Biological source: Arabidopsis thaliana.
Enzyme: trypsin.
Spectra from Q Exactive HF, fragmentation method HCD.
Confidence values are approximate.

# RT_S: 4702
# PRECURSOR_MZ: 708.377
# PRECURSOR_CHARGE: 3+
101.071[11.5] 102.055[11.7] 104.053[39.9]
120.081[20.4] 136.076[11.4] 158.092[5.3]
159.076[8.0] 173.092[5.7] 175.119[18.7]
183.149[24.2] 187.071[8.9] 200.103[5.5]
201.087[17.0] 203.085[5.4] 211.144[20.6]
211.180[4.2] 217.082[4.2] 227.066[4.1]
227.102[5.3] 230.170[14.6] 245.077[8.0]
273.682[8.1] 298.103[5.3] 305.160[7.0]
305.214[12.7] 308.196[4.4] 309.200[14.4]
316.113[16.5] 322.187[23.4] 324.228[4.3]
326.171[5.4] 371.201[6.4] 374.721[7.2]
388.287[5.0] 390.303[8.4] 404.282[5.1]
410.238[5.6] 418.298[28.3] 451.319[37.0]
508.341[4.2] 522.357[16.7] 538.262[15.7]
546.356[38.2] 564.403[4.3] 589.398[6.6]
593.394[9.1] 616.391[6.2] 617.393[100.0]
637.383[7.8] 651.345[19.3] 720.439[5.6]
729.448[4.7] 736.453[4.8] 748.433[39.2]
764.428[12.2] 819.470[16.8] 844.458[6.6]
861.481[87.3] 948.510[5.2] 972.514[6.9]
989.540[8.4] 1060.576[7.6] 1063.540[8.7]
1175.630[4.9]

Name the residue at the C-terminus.
That is arginine (R).

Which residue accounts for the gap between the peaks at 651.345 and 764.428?
A difference of 113.083 is observed; it matches leucine or isoleucine (L/I), residue mass 113.084.

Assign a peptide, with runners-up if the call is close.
{"[TMTpro]-IQAMAEDAQPLLSEFR": "confident, 99%"}

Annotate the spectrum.
imm. Q	101.071
imm. E	102.055
imm. M	104.053
imm. F	120.081
y1-NH3+	158.092
internal DA-CO	159.076
internal AE-CO	173.092
y1+	175.119
internal PL-CO	183.149
internal DA	187.071
internal QA	200.103
internal AE	201.087
internal AM	203.085
internal PL	211.144
internal SE	217.082
internal ED-H2O	227.066
internal ED	245.077
internal AED-H2O	298.103
y2-NH3+	305.160
whole tag	305.214
internal AED	316.113
y2+	322.187
internal PLL	324.228
a1+	390.303
internal AQPL	410.238
b1+	418.298
y4+	538.262
b2+	546.356
a3+	589.398
b3+	617.393
y5+	651.345
a4+	720.439
b4+	748.433
y6+	764.428
b5+	819.470
y7-NH3+	844.458
y7+	861.481
b6+	948.510
y8-NH3+	972.514
y8+	989.540
y9+	1060.576
b7+	1063.540

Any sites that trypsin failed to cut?
No.

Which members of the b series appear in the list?
b1, b2, b3, b4, b5, b6 and b7.

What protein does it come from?
Protein TRIGALACTOSYLDIACYLGLYCEROL 2, chloroplastic (TGD2, Q9LTR2), residues 283 to 298.

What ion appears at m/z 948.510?
That's b6+ at m/z 948.510, in other words the first 6 residues (IQAMAE), charge 1+.